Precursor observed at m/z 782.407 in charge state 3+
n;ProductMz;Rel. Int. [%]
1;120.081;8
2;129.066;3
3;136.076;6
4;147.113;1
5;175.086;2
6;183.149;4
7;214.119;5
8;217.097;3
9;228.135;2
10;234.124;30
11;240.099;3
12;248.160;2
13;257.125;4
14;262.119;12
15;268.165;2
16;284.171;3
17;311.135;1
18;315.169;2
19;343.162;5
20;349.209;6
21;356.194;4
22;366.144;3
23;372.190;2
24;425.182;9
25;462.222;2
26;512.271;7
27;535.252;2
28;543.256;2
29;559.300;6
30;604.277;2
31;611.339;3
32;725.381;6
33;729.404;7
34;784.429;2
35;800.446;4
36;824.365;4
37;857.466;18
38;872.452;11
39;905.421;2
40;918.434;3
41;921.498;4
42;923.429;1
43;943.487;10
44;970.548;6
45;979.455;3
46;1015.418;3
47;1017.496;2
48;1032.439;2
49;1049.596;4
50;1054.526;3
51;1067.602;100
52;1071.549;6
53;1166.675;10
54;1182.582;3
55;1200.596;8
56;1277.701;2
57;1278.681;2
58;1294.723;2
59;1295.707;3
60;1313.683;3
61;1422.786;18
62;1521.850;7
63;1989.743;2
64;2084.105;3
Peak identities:
* 147.113 = y1+
* 284.171 = y2+
* 559.300 = y5+
* 729.404 = y7+
* 800.446 = y8+
* 857.466 = y9+
* 970.548 = y10+
* 1067.602 = y11+
* 1166.675 = y12+
* 1294.723 = y13+
* 1422.786 = y15+
* 1521.850 = y16+
* 2084.105 = y22+
* 262.119 = b2+
* 425.182 = b3+
* 824.365 = b8+
* 923.429 = b9+
* 1277.701 = y13-NH3+
* 905.421 = b9-H2O+
* 234.124 = a2+
* 129.066 = internal-GA
* 228.135 = internal-QV
* 257.125 = internal-GAQ
* 268.165 = internal-PLG
* 343.162 = internal-GN[Deamidated]GI
* 356.194 = internal-VGAQ
* 120.081 = imm F
* 136.076 = imm Y
Rank 1: NFYGGN[Deamidated]GIVGAQVPLGAGIGFAHK
Conf.: probable, 90%
Mods: deamidation on N6; Formula: C108H161N29O30; Intensity explained: 68%; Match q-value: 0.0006; Order not shown by the fragments: N1-F2, G4-I8, G10-A11, G18-I19, G20-A22

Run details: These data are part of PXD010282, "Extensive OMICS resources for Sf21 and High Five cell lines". The study covers Spodoptera frugiperda and Trichoplusia ni. Conditions of this sample: strain: High Five; material: cells; extract: tryptic peptides, high pH reversed-phase prefractionated; method: MaxQuant Andromeda peak list, HCD FTMS. Digestion enzyme: trypsin. Charge deconvolution was applied to those fragments whose charge was readable.